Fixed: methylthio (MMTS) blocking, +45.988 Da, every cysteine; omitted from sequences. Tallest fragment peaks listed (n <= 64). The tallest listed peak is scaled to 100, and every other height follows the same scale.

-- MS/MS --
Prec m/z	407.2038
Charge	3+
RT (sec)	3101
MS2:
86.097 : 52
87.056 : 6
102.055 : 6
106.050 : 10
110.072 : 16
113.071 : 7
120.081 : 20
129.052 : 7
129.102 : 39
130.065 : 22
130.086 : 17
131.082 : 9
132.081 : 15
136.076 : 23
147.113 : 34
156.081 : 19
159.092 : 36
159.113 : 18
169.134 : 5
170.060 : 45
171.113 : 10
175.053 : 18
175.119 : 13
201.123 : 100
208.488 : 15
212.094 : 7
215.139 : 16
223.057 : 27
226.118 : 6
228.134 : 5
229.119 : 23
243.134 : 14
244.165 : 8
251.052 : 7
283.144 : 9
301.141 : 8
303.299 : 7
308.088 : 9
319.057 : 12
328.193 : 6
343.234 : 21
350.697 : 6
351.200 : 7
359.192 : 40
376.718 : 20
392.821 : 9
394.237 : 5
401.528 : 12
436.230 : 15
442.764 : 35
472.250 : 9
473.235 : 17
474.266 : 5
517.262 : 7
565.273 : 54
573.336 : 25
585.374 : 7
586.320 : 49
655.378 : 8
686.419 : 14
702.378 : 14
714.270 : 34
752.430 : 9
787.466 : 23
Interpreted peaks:
* 147.113 = y1 +K
* 343.234 = y3 +PV
* 585.374 = y5 +NK
* 686.419 = y6 +T
* 787.466 = y7 +T
* 394.237 = y7++
* 442.764 = y8++ +P
* 517.262 = y9++ +C
* 129.102 = y1-H2O
* 130.086 = y1-NH3
* 308.088 = a2
* 401.528 = parent-NH3+++
* 87.056 = N immonium
* 159.092 = W immonium
Top hit: WCPTTNKPVK
Confidence: 99%
Also possible: -
Mods: only the fixed ones
Molecular formula: C54H86N14O14S2
Monoisotopic mass: 1218.5889 Da
Error: +0.5 ppm
Intensity explained: 23%
Cleavages seen: 7 of 9
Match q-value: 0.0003
Taxon: Mus musculus

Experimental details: Taxon: Mus musculus. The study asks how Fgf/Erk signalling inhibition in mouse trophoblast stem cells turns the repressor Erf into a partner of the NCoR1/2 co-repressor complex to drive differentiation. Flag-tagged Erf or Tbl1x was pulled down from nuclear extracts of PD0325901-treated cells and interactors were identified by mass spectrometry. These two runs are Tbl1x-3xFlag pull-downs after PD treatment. For digestion, trypsin was used. The data were collected using HCD fragmentation.